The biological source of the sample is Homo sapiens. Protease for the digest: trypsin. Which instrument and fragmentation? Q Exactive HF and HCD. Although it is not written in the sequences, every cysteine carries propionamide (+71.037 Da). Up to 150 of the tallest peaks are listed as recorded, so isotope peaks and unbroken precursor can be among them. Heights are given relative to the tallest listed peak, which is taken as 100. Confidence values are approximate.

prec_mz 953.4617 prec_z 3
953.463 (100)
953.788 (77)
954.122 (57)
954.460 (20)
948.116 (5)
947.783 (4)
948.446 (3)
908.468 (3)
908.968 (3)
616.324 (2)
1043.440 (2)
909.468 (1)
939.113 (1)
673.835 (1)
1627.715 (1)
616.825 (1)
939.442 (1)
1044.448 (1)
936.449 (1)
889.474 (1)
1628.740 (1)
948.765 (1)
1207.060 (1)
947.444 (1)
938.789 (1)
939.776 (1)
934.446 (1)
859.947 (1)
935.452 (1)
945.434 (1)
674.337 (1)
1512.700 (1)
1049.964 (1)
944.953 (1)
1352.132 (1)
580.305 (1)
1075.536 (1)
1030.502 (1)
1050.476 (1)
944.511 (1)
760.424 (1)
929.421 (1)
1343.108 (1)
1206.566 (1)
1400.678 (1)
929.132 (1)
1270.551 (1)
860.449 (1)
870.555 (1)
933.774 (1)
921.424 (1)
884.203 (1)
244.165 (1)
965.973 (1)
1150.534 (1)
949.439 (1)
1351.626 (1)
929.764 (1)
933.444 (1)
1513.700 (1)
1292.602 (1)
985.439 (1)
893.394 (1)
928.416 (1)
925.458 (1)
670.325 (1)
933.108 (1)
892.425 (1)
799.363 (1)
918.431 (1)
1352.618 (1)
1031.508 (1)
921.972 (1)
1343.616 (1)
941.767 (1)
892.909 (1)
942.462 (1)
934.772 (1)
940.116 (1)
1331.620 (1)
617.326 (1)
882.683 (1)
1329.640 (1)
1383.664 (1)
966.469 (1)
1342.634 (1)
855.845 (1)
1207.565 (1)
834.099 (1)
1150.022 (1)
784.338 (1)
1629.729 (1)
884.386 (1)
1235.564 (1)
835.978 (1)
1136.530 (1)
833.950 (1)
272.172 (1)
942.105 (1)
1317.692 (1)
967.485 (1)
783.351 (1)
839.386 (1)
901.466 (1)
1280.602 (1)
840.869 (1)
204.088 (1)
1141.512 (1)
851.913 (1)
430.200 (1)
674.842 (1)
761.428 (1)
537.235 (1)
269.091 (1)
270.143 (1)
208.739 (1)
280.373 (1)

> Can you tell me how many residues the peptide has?
25 residues in total.

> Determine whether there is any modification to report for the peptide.
None to report.

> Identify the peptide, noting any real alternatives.
1. RQQQEEEDLNLEDRGEETVLGGGTR (prob. 99%)

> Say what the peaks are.
430.200 y5-NH3
616.324 y12²⁺
616.825 y12²⁺ iso1
617.326 y12²⁺ iso2
670.325 b5
673.835 y13²⁺
674.337 y13²⁺ iso1
674.842 y13²⁺ iso2
760.424 y8
761.428 y8 iso1
799.363 b6
851.913 y16²⁺
889.474 y9
892.425 b14²⁺
908.468 y17²⁺
908.968 y17²⁺ iso1
909.468 y17²⁺ iso2
928.416 b7
947.444 prec-H2O³⁺
947.783 prec-NH3³⁺
948.116 prec-NH3³⁺ iso1
948.446 prec-NH3³⁺ iso2
965.973 y18²⁺
966.469 y18²⁺ iso1
985.439 b16²⁺
1030.502 y19²⁺
1043.440 b8
1044.448 b8 iso1
1049.964 b17²⁺
1075.536 y11
1141.512 b19-NH3²⁺
1150.022 b19²⁺
1206.566 b20²⁺
1207.060 b20²⁺ iso1
1207.565 b20²⁺ iso2
1270.551 b10
1329.640 y13-NH3
1342.634 b24²⁺
1343.108 y24-NH3²⁺
1343.616 y24-NH3²⁺ iso1
1351.626 y24²⁺
1352.132 y24²⁺ iso1
1383.664 b11
1512.700 b12
1513.700 b12 iso1
1627.715 b13

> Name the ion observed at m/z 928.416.
m/z 928.416 corresponds to b7, i.e. the first 7 residues (RQQQEEE), charge 1+.

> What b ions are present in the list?
b5, b6, b7, b8, b10, b11, b12, b13, b14, b16, b17, b19, b20 and b24.

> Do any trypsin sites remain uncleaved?
Yes: after R1 and R14 (2 in all).